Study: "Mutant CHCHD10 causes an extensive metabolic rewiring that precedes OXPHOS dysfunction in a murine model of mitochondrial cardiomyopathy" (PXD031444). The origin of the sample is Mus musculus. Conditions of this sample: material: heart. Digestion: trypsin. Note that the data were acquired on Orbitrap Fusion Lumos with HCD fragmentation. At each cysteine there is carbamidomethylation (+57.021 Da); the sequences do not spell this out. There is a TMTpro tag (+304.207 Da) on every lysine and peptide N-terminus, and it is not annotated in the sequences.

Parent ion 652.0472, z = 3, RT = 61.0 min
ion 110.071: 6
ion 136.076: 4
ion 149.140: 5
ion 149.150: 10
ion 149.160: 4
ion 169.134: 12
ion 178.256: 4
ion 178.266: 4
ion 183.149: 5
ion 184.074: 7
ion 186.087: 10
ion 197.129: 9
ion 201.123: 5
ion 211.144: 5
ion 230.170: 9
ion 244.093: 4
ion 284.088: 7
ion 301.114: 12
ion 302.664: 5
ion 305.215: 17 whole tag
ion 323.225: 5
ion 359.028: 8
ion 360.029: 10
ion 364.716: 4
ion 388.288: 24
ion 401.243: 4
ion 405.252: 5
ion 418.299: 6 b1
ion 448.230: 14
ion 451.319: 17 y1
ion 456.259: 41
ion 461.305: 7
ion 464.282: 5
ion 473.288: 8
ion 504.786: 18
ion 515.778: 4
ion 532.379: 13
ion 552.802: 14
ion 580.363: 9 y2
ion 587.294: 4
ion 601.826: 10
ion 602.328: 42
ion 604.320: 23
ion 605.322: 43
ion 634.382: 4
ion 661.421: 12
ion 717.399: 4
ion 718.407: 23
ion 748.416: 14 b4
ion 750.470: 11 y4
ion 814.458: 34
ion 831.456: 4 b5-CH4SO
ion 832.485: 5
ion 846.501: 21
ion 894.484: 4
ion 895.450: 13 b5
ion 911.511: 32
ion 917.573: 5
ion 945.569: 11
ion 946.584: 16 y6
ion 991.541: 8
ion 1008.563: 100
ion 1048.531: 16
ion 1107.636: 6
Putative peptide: ISENM[Oxidation]IPVVAEK
Reliability: strong, 90%
Other candidates: nothing close
Modifications: oxidation on M5
Elemental formula: C74[13C]14H150N16[15N]4O26S
Calculated mass: 1953.1102 Da
Mass error: +4.9 ppm
Intensity explained: 13%
Bond coverage: 7 of 11
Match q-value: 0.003
Source protein: Carboxylesterase 1D (Ces1d, Q8VCT4)
Protein positions: 389-400
Taxon: Mus musculus
Observed mass: 1953.120 Da
Order taken from the database: S2-N4, P7-V8, V9-A10